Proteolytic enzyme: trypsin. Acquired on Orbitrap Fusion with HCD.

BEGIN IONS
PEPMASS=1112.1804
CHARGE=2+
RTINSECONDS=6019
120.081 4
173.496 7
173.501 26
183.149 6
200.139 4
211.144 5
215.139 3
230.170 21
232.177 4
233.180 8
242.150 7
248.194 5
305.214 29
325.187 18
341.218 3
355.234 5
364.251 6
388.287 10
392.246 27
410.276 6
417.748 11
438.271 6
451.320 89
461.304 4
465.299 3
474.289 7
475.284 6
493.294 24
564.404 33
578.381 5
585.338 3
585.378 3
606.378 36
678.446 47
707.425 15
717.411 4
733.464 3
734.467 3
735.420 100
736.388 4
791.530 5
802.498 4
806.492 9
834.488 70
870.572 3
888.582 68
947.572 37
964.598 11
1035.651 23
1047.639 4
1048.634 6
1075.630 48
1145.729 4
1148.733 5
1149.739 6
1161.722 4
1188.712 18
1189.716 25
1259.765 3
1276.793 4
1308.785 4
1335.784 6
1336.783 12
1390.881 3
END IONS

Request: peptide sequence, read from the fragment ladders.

Charge 2+ and m/z 1112.1804 put the neutral mass of the precursor at 2222.346 Da.

From a start of water plus a proton (19.018), the y ions read from the C-terminal end:
y1 451.320: +432.302 = K(+304.21)
y2 564.404: +113.084 = L/I
y3 678.446: +114.042 = N
y4 791.530: +113.084 = L/I
y5 888.582: +97.052 = P
y6 1035.651: +147.069 = F
y7 1148.733: +113.082 = L/I
y8 1276.793: +128.060 = Q
End of the y ladder to MH+: 946.56 = a gap of unknown composition

b series | from N-terminus | start H+ (1.007):
b1 392.246: +391.239 = S with the terminal +304.21
b2 493.294: +101.048 = T
b3 606.378: +113.084 = L/I
b4 735.420: +129.042 = E
b5 834.488: +99.068 = V
b6 947.572: +113.084 = L/I
b7 1075.630: +128.058 = Q
b8 1188.712: +113.082 = L/I
b9 1335.784: +147.072 = F

With a calculated mass of 2222.354 Da, [TMTpro]-STLEVLQLFPINIK[TMTpro] is the matched peptide. These steps cannot tell L from I.

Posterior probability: 0.99
Peak annotations: 735.420: b4; 451.320: y1; 834.488: b5; 888.582: y5; 1075.630: b7; 678.446: y3; 947.572: b6; 606.378: b3; 564.404: y2; 305.214: intact tag; 392.246: b1; 1189.716: b8 iso1; 493.294: b2; 1035.651: y6; 1188.712: b8; 325.187: int. PIN; 707.425: a4; 806.492: a5; 242.150: int. LQ; 1149.739: y7 iso1; 364.251: a1; 438.271: int. PINI; 183.149: int. PI-CO; 475.284: b2-H2O; 1335.784: b9; 791.530: y4; 1148.733: y7; 578.381: a3; 211.144: int. PI; 355.234: int. LQL; 1047.639: a7; 717.411: b4-H2O; 120.081: Imm-F; 1276.793: y8; 465.299: a2; 215.139: int. TL; 1259.765: y8-NH3; 341.218: int. VLQ